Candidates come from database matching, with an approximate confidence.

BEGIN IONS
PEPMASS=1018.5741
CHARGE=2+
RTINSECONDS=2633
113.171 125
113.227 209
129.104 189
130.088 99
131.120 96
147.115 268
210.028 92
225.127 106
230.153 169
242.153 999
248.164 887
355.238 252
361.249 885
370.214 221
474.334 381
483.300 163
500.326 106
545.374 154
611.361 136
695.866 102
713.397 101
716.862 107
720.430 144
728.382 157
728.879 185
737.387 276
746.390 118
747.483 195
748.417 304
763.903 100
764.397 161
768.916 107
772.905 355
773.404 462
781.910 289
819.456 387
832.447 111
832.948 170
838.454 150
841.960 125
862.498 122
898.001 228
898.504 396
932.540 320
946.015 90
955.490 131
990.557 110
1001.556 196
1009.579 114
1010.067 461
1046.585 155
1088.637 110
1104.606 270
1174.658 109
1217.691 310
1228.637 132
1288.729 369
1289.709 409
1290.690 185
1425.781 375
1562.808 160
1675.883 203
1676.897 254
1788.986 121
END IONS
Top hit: LQIQQHALNQDTTAIITK - 50% / LQIQQHAINQDTTAIITK - 50%
Leucine and isoleucine cannot be told apart here.
Explained peaks (best match): {"129.104": "y1-H2O", "130.088": "y1-NH3", "147.115": "y1", "225.127": "b2-NH3", "230.153": "y2-H2O", "242.153": "b2", "248.164": "y2", "355.238": "b3", "361.249": "y3", "370.214": "int. QIQ", "474.334": "y4", "483.300": "b4", "545.374": "y5", "611.361": "b5", "695.866": "b12^2+", "713.397": "y13^2+", "737.387": "b13-H2O^2+", "746.390": "b13^2+", "748.417": "b6", "768.916": "y14-NH3^2+", "772.905": "b14-H2O^2+", "773.404": "b14-NH3^2+", "781.910": "b14^2+", "819.456": "b7", "832.447": "y15-H2O^2+", "832.948": "y15-NH3^2+", "838.454": "b15^2+", "862.498": "y8", "898.001": "y16^2+", "898.504": "y16^2+ isotope", "932.540": "b8", "990.557": "y9", "1009.579": "prec-H2O^2+", "1010.067": "prec-NH3^2+", "1046.585": "b9", "1104.606": "y10", "1174.658": "b10", "1217.691": "y11", "1288.729": "y12", "1425.781": "y13", "1562.808": "b14", "1675.883": "b15", "1676.897": "b15 isotope", "1788.986": "b16"}

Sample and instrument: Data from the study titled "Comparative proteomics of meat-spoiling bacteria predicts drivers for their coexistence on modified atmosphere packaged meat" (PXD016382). The peptides come from proteins digested with trypsin. Spectra from Q Exactive HF-X, fragmentation method HCD.